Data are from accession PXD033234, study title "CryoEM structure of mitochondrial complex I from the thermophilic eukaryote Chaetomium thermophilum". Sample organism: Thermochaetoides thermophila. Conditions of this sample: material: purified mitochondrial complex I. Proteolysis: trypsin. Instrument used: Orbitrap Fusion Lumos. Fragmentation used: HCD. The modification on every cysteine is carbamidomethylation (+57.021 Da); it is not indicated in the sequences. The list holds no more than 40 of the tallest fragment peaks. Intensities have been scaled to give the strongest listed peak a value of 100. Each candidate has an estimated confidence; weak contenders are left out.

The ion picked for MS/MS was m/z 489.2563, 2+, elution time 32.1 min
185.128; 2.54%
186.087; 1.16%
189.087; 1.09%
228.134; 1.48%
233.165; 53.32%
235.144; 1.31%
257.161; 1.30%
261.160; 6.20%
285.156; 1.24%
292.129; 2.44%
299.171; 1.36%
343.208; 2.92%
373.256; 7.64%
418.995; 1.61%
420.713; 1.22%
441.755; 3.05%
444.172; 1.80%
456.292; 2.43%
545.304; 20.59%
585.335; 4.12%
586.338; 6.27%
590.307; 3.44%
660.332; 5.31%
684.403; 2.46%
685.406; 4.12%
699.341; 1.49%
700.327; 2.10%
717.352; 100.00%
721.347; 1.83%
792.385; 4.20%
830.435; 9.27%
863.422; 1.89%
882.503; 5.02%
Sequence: FIGN[+0.9840]GDVVR (confident, 99%)
Chemical formula: C43H68N12O14; Monoisotopic mass: 976.4978 Da; Mass error: +0.3 ppm; Explained intensity: 78%; Bonds covered: 5 of 8; Taxon: Chaetomium thermophilum; Order not fixed by the main ion series: G5-D6, V7-R9
Assigned peaks: y3 373.256 | y5 545.304 | y6 660.332 | y7 717.352 | y8 830.435 | b2 261.160 | y2-NH3 257.161 | y7-H2O 699.341 | y7-NH3 700.327 | a2 233.165